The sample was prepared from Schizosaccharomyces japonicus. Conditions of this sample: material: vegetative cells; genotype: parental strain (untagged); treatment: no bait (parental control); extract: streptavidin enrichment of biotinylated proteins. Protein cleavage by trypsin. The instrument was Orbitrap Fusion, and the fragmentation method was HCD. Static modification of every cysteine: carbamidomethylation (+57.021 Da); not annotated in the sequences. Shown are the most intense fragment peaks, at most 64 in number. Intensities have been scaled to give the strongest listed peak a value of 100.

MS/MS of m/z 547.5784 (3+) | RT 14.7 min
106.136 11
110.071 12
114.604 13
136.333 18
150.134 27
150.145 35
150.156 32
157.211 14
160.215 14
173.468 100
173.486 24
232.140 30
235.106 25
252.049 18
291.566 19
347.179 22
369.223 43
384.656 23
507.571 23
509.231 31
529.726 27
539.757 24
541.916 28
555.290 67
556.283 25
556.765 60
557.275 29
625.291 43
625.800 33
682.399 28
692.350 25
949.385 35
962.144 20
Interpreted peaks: y3 at 369.22, y5 at 555.29, y6 at 692.35, y10^2 at 556.77, y11^2 at 625.29, b8 at 949.39, a2 at 235.11, immonium H at 110.07
Candidates, best first:
1. DFEHGPEHHGEPPR - 90%
Molecular formula: C71H97N23O23
Share of listed intensity explained: 32%
Backbone bonds with an ion: 5 of 13
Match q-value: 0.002
Source protein: Carboxypeptidase (cpy1, B6JZ44)
Species: Schizosaccharomyces japonicus
Order not fixed by the main ion series: D1-E3, G5-H8, G10-E11, P12-R14